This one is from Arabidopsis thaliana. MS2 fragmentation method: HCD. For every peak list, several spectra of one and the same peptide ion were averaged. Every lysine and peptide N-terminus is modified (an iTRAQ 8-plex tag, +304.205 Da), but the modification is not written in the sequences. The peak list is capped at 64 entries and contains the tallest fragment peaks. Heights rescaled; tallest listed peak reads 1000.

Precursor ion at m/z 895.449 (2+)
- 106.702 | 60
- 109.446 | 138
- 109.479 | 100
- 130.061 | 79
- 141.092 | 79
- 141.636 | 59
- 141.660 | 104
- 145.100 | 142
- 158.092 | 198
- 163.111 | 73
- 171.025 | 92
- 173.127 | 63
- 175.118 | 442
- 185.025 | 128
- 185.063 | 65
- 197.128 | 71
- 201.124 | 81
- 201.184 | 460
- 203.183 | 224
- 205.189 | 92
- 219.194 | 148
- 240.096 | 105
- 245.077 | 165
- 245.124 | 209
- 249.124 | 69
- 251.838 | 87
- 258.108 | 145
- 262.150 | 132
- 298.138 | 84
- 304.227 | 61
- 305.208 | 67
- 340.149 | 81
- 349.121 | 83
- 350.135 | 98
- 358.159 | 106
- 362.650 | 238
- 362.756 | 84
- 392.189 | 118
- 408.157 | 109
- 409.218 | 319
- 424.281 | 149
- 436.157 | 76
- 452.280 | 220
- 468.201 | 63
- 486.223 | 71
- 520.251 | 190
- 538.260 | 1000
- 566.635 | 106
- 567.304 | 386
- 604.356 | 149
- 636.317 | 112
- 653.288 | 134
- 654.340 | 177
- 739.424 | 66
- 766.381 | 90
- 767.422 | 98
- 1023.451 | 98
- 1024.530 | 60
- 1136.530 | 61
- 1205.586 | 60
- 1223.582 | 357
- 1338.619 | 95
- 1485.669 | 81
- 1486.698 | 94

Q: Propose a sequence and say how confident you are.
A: FDSLEQLDEFSR
Match confidence: 0.99

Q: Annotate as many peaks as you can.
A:
m/z 538.260: y4+
m/z 175.118: y1+
m/z 567.304: b2+
m/z 1223.582: y10+
m/z 409.218: y3+
m/z 452.280: b1+
m/z 245.124: y2-NH3+
m/z 158.092: y1-NH3+
m/z 520.251: y4-H2O+
m/z 654.340: b3+
m/z 245.077: int. DE
m/z 424.281: a1+
m/z 258.108: int. EQ
m/z 653.288: y5+
m/z 262.150: y2+
m/z 392.189: y3-NH3+
m/z 636.317: b3-H2O+
m/z 358.159: int. LDE
m/z 240.096: int. EQ-H2O
m/z 767.422: b4+
m/z 1338.619: y11+
m/z 766.381: y6+
m/z 201.124: int. SL
m/z 340.149: int. LDE-H2O
m/z 486.223: int. EQLD
m/z 305.208: cleaved tag
m/z 739.424: a4+
m/z 173.127: int. SL-CO
m/z 1024.530: b6+
m/z 1205.586: y10-H2O+

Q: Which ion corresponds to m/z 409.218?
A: m/z 409.218 is identified as y3+, representing the last 3 residues (FSR), charge 1+.

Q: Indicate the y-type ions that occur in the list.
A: y1, y2, y3, y4, y5, y6, y10 and y11.

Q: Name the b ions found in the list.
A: b1, b2, b3, b4 and b6.